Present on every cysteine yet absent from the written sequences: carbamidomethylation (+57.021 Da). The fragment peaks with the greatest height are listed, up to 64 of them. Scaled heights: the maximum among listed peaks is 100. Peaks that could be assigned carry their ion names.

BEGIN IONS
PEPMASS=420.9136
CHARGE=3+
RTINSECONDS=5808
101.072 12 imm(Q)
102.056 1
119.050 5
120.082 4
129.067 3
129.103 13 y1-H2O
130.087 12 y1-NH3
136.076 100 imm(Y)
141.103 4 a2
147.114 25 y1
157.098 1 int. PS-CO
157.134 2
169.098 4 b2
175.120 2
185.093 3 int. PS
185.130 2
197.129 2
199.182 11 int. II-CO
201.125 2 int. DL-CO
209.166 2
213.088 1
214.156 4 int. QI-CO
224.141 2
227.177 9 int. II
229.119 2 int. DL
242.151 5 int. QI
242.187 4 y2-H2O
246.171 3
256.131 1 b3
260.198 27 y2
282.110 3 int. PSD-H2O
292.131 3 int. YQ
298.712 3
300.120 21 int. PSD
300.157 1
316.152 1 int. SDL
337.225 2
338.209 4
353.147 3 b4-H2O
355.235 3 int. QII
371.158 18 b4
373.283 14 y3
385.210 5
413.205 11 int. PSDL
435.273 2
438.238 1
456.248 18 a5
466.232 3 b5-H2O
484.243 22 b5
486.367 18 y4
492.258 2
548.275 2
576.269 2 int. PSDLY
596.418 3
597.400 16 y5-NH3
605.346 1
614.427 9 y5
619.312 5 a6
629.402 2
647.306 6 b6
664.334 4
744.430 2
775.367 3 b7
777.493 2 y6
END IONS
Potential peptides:
1) APSDLYQIILK | 0.99
Modifications: none | Monoisotopic mass: 1259.7125 Da | Error: +5.1 ppm | Intensity explained: 87% | Bonds covered: 9 of 10 | From protein: Calpain-1 catalytic subunit (CAPN1, P07384) | Protein's organism: Homo sapiens | Observed mass: 1259.719 Da | Order taken from the database: A1-P2

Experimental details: The biological source of the sample is Homo sapiens. Sample conditions: material: saliva; clinical group: healthy; fraction: 7. Protease used: trypsin. Fragmentation mode: HCD.